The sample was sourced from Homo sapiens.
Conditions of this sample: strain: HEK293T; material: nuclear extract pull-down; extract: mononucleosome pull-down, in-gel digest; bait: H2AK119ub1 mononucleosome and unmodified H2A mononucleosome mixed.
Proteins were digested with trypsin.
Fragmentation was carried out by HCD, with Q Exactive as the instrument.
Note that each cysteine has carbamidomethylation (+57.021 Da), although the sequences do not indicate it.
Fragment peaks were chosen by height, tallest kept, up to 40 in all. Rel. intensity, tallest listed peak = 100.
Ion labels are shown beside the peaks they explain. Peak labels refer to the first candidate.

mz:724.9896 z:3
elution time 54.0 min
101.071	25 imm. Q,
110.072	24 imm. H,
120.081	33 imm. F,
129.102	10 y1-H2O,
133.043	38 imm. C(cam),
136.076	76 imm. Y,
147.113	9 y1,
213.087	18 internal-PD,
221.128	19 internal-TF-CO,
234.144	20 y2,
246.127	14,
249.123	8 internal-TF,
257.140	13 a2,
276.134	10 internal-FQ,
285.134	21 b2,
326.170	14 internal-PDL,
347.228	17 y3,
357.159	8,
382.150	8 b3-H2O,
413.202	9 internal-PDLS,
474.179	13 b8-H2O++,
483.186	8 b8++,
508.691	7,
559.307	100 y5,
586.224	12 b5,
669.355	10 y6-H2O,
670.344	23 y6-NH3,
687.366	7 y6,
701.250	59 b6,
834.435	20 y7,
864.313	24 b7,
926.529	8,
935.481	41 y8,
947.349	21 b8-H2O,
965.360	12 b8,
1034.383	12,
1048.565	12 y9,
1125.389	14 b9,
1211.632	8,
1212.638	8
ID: HFDGEDYTCITFQPDLSK
Probability correct: 99%
Modified residues: only the fixed ones
Calculated monoisotopic mass: 2171.9470 Da
Explained intensity: 92%
Protein: DNA topoisomerase 2-beta (TOP2B, Q02880)
Position in protein: 229-246
Precursor neutral mass: 2171.947 Da
Order taken from the database: H1-F2, D3-E5, P14-D15